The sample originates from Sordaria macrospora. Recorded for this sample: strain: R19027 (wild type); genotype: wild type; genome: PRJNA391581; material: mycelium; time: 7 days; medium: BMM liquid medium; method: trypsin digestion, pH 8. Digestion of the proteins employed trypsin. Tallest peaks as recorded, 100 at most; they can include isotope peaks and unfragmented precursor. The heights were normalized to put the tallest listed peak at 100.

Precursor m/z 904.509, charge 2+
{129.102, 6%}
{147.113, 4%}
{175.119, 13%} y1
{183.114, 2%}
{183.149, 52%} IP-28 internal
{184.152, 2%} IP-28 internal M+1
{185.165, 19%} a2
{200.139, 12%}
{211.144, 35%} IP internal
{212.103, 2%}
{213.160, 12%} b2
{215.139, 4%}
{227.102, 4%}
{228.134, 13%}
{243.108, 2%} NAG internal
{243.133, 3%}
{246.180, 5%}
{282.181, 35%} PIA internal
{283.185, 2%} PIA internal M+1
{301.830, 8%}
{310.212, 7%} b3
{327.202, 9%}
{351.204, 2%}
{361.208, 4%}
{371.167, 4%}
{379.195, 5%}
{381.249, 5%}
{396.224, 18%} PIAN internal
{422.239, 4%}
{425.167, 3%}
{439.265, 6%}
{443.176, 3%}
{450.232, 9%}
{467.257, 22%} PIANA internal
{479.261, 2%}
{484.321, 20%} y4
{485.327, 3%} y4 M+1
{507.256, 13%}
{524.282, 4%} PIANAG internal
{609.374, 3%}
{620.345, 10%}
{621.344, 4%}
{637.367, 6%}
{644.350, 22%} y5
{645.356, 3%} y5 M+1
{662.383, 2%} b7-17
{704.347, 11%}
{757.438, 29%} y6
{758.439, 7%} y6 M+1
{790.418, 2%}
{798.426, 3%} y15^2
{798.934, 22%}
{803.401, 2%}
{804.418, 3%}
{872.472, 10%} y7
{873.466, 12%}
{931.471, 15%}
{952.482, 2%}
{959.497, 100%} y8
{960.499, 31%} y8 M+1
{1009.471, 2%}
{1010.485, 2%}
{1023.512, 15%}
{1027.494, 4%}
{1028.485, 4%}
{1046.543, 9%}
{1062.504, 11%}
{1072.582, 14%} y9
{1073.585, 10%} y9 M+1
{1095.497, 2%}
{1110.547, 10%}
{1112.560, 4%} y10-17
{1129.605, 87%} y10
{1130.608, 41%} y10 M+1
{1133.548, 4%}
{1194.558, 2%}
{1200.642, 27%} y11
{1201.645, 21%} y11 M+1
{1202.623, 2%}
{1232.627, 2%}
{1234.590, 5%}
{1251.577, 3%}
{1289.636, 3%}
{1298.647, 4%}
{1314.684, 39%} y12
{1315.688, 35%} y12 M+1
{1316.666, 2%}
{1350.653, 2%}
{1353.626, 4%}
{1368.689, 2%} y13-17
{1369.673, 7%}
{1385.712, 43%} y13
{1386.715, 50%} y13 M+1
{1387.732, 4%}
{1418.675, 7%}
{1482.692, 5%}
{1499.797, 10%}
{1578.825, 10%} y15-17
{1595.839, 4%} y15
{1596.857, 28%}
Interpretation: VIPIANAGISDIC[+57.0215]PIVR
Confidence: near certain
Modifications: carbamidomethylation on C13; Formula: C80H138N22O23S; Calculated mass: 1807.0026 Da; Intensity explained: 69%; From protein: Uncharacterized protein (SMACR_08401, A0A8S8ZA57); Protein positions: 101-117; Species: Sordaria macrospora; Residues the ladder does not order: V1-I2, P14-V16
Probable second peptide in the scan: LEEEGKDFFVGVQTAMGEEAAIDVK, charge 3, m/z 904.77; its peaks: y1 147.113, b2 243.133, y2 246.180, y3 361.208, y9 931.471, b9 1095.497, y11 1133.548, y12 1234.590, b12 1350.653